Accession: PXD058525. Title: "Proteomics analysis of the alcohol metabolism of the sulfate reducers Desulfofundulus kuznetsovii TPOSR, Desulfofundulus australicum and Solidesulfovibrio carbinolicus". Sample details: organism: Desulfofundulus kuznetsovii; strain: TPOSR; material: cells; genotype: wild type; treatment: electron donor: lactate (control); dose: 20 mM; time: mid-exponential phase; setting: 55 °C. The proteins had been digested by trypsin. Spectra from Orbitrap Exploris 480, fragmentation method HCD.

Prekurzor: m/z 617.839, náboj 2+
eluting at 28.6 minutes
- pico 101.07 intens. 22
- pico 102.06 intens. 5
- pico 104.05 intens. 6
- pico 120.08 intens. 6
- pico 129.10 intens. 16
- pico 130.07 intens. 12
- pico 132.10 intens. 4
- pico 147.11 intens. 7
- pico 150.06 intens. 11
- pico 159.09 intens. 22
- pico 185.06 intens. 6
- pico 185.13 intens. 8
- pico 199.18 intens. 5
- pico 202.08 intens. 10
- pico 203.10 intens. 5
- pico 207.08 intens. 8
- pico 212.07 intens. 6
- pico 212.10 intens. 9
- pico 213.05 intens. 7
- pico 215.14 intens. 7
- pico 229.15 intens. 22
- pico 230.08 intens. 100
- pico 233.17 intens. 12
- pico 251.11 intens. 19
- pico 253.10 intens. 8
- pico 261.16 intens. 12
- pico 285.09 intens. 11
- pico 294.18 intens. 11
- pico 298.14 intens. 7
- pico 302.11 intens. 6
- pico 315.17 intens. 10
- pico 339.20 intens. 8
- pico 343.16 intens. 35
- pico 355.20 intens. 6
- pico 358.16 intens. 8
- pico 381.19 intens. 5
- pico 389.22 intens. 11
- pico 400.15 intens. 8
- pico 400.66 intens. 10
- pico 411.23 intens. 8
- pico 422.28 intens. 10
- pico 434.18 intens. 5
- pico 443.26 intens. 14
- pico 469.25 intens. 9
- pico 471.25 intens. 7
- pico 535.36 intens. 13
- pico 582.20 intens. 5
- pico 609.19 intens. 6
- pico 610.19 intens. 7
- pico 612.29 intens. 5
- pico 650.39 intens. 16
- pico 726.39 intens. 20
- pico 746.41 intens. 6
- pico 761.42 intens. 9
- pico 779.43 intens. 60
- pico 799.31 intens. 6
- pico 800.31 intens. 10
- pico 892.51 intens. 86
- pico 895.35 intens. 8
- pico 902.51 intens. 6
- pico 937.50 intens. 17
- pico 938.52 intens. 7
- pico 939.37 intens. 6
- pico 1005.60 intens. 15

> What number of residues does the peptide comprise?
Residue count: 10.

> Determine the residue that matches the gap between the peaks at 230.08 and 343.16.
For a gap of 113.08, the match is leucine or isoleucine (L/I), with residue mass 113.08.

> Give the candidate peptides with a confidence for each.
DNIIEDIKFK (0.99)

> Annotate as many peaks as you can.
102.06: Imm-E
120.08: Imm-F
129.10: y1-H2O
147.11: y1
202.08: a2
212.07: b2-H2O
213.05: b2-NH3
230.08: b2
294.18: y2
315.17: a3
343.16: b3
358.16: int(IED)
422.28: y3
471.25: b8(2+)
535.36: y4
650.39: y5
761.42: y6-H2O
779.43: y6
892.51: y7
1005.60: y8

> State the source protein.
Nitrogen fixation protein NifU (SAMN02745219_02286, A0A1M6IDA3, Desulfofundulus thermosubterraneus), residues 45 to 54.

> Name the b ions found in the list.
b2, b3 and b8.

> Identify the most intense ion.
m/z 230.08 is assigned as b2, that is, the first 2 residues (DN), charge 1+.